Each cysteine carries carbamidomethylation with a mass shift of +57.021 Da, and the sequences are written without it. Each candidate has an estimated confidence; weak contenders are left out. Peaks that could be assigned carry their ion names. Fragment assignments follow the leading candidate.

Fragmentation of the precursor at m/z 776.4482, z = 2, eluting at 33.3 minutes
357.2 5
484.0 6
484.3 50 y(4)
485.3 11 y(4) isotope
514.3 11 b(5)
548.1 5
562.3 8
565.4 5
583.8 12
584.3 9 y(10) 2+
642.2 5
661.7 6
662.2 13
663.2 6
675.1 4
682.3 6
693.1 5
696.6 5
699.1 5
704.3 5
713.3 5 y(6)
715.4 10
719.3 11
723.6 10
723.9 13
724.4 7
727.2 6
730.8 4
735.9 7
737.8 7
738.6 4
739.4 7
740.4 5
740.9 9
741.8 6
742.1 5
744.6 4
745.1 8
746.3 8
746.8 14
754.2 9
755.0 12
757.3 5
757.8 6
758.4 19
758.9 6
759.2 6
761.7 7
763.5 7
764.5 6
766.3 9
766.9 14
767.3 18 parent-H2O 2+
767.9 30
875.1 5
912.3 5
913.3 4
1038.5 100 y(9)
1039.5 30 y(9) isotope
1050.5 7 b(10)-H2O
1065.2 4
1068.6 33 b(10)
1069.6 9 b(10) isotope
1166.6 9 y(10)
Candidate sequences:
- GVTKKPDLNDPVLR: 90%
Mods: none
Elemental formula: C68H118N20O21
Calculated mass: 1550.8780 Da
Precursor mass error: +2.5 ppm
Matched intensity: 43%
Organism: Arabidopsis thaliana
Measured neutral mass: 1550.882 Da
Residues whose order the peaks leave open: G1-K4, P6-L8, N9-D10, P11-R14

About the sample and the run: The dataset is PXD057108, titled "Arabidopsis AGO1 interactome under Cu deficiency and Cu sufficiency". Species: Arabidopsis thaliana. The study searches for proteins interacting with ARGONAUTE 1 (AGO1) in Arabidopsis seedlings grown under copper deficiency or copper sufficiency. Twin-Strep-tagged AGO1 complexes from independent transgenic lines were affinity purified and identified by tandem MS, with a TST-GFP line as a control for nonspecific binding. Sample conditions: strain: Col-0; material: seedlings; time: 12 days growth; extract: Strep-Tactin affinity purification of TST-AGO1 complexes. The proteins were cleaved with trypsin. Instrument: Orbitrap Fusion (fragmentation by CID). Expect fragment mass errors of up to 0.5 m/z.